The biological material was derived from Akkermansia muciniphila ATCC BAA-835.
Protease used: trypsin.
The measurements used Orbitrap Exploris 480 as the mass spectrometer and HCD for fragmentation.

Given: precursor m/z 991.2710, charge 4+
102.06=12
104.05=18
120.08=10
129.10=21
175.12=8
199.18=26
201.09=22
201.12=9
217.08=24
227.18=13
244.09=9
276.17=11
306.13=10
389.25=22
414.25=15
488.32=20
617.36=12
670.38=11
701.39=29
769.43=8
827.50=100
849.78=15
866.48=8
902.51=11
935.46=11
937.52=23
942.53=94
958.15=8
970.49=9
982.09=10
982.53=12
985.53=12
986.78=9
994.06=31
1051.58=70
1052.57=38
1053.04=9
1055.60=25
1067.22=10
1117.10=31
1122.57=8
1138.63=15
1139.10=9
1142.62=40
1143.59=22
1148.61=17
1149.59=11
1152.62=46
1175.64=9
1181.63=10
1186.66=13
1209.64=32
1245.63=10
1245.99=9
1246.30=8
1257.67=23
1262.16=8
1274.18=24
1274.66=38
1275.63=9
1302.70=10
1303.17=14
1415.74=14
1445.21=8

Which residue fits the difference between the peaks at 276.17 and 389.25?
Here the gap is 113.08, a match for leucine or isoleucine (L/I) with its residue mass of 113.08.

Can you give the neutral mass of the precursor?
3961.055 Da, calculated as (m/z − 1.00728) × 4.

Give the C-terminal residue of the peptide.
Arginine (R)

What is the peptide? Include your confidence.
VMLDGKRSLAERIVYAAIDMANEGTDSIDPLEVITR
Confidence: secure, 99%

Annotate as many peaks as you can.
imm. E 102.06; imm. M 104.05; y1 175.12; int AE 201.09; int SL 201.12; int TD 217.08; int NE 244.09; y2 276.17; y3 389.25; y7++ 414.25; y4 488.32; y5 617.36; b19+++ 701.39; y7 827.50; b23+++ 849.78; b15++ 866.48; b17++ 937.52; y8 942.53; b18++ 994.06; b19++ 1051.58; y9 1055.60; b20++ 1117.10; y31+++ 1149.59; b21++ 1152.62; b22++ 1209.64; y11 1257.67; b23++ 1274.18; y13 1415.74; b27-H2O++ 1445.21

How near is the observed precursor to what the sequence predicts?
Calc. m/z 991.2645, error +6.6 ppm.

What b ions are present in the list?
b15, b17, b18, b19, b20, b21, b22 and b23.

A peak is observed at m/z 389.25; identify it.
m/z: 389.25 | Ion: y3 | Description: the last 3 residues (ITR), charge 1+